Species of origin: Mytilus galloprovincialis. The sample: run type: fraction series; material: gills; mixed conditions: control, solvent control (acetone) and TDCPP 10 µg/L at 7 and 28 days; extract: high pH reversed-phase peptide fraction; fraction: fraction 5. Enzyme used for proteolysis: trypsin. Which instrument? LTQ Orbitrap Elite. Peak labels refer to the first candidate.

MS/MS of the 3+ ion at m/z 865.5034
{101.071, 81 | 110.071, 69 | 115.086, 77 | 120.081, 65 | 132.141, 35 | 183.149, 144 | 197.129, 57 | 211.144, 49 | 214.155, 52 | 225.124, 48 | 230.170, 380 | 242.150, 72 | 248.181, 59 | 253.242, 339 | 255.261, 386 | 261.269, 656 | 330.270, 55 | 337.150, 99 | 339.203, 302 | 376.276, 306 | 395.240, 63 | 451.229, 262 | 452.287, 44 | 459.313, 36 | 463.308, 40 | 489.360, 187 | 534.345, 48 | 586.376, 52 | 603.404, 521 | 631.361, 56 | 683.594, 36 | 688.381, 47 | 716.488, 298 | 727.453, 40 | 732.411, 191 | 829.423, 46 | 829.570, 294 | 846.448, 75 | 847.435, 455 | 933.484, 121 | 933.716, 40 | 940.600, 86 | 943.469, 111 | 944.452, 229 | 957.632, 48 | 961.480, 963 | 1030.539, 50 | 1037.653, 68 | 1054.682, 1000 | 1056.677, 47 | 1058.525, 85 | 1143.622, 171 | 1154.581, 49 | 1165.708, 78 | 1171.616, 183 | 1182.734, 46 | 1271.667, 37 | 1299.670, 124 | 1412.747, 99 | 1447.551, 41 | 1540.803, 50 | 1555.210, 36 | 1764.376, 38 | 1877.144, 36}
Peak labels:
101.071,immonium Q
183.149,PI-CO internal
211.144,PI internal
214.155,IQ-CO internal
230.170,intact tag
242.150,IQ internal
339.203,PIQ internal
376.276,y1
452.287,PIQL internal
459.313,TK[+229.1629] internal
489.360,y2
586.376,y3-NH3
603.404,y3
631.361,b4
688.381,K[+229.1629]TDN internal
716.488,y4
732.411,b5
829.423,b6-H2O
829.570,y5
847.435,b6
933.484,a7
940.600,y6-NH3
943.469,b7-H2O
944.452,b7-NH3
957.632,y6
961.480,b7
1030.539,a8
1037.653,y7-NH3
1054.682,y7
1058.525,b8
1143.622,a9
1154.581,b9-NH3
1165.708,y8-NH3
1171.616,b9
1182.734,y8
1299.670,b10
1412.747,b11
1540.803,b12
Peptide candidates:
- DGTK[+229.1629]TDNPIQLQPQLINLK[+229.1629] (0.99)
Modifications: a TMT 6/10/11-plex tag on K4 and a TMT 6/10/11-plex tag on K19 | Chemical formula: C109[13C]8H198N28[15N]2O35 | Intensity explained: 72% | Bonds covered: 15 of 18 | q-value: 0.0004 | Measured neutral mass: 2593.488 Da | Residues the ladder does not order: D1-K4